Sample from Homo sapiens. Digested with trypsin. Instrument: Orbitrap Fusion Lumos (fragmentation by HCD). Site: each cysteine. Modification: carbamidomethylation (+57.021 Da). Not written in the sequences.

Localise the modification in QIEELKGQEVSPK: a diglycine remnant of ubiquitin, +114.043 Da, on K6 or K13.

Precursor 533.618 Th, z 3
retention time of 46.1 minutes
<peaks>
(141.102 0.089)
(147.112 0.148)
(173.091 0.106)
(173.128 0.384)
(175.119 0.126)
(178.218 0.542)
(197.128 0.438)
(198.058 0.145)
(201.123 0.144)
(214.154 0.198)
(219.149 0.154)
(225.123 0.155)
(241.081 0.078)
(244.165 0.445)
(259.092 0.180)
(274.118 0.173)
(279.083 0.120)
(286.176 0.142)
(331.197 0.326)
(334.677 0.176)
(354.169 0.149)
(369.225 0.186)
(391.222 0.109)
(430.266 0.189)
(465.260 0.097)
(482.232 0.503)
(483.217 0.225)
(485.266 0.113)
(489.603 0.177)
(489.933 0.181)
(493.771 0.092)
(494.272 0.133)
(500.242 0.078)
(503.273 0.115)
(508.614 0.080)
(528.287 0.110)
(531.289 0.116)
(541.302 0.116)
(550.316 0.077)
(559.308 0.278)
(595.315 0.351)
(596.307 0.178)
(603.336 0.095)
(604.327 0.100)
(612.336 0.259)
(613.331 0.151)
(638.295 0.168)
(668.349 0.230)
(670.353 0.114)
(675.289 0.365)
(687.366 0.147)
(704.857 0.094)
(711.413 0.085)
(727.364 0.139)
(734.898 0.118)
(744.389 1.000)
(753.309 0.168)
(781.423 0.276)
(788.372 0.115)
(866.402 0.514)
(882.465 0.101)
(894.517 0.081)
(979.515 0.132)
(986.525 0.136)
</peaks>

y2 at 244.165, y3 at 331.197 and y7 at 744.389: consistent with K6, not with K13. Modified at K6: QIEELK[GG]GQEVSPK.

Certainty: 99%
Labelled peaks: 147.112: y1; 214.154: a2; 225.123: b2-NH3; 241.081: EE-H2O internal; 244.165: y2; 259.092: EE internal; 331.197: y3; 354.169: b3-NH3; 430.266: y4; 493.771: y8^2; 541.302: y5-H2O; 559.308: y5; 687.366: y6; 727.364: y7-NH3; 744.389: y7; 986.525: y8